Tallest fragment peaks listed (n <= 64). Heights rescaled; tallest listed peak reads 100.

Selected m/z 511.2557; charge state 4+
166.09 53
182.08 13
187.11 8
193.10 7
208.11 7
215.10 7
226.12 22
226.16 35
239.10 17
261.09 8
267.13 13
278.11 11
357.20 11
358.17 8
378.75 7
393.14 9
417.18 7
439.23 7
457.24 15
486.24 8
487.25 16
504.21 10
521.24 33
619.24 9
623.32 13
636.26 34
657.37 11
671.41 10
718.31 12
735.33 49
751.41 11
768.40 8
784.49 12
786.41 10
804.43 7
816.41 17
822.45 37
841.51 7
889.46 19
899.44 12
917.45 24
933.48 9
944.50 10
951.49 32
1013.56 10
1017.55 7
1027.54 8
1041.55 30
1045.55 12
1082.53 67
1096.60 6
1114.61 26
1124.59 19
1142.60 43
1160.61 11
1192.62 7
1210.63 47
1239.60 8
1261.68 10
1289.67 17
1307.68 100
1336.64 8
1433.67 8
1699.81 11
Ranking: {"VDKNYDPKMEAKRAETF": "99%"}
Formula: C89H140N24O29S | Calculated monoisotopic mass: 2040.9939 Da | Error: -0.1 ppm | Bond coverage: 12 of 16 | Order not shown by the fragments: V1-D2, Y5-D6, R13-E15
Interpreted peaks: y1 at 166.09; a2 at 187.11; b2 at 215.10; PK internal at 226.16; ME internal at 261.09; y2 at 267.13; NY internal at 278.11; PKM internal at 357.20; DKN internal at 358.17; NYD internal at 393.14; b4-H2O at 439.23; b4 at 457.24; PKME internal at 486.24; DKNY internal at 521.24; y5 at 623.32; b6-NH3 at 718.31; b6 at 735.33; y6 at 751.41; y7-H2O at 804.43; y7 at 822.45; y8-H2O at 933.48; y8 at 951.49; y9 at 1082.53; y10-H2O at 1192.62; y10 at 1210.63; y11-H2O at 1289.67; y11 at 1307.68; y14 at 1699.81

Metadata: The sample derives from Caenorhabditis elegans. Protein cleavage by chymotrypsin.